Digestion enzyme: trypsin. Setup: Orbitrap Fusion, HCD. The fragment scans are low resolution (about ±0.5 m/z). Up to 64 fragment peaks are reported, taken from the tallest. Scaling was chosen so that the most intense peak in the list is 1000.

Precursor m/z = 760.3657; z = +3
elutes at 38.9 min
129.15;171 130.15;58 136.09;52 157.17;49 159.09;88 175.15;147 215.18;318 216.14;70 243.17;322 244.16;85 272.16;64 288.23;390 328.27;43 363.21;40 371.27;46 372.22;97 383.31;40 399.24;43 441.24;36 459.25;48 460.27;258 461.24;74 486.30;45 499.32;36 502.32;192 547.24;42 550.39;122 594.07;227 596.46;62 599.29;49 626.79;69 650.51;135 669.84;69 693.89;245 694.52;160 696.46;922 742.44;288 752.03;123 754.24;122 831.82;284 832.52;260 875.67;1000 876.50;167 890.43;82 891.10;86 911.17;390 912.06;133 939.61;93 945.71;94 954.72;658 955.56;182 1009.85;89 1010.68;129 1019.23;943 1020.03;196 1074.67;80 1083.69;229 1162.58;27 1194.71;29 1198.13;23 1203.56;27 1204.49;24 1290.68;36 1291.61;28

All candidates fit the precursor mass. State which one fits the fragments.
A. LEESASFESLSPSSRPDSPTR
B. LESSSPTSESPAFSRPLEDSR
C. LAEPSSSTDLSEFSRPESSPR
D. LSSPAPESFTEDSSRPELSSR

A: LEESASFESLSPSSRPDSPTR. b and y ions that find a matching peak: 16 for A, 5 for B, 8 for C and 5 for D.

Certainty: 0.99
Explained peaks: 157.17 y1-18 | 175.15 y1 | 215.18 a2 | 243.17 b2 | 288.23 y5^2+ | 372.22 b3 | 441.24 b4-18 | 459.25 b4 | 460.27 y4 | 461.24 y4 iso1 | 547.24 b10^2+ | 550.39 y10^2+ | 594.07 y11^2+ | 599.29 b6-18 | 650.51 y12^2+ | 693.89 y13^2+ | 831.82 y15^2+ | 875.67 y16^2+ | 911.17 y17^2+ | 954.72 y18^2+ | 1019.23 y19^2+ | 1074.67 y20-18^2+ | 1083.69 y20^2+ | 1162.58 b11-18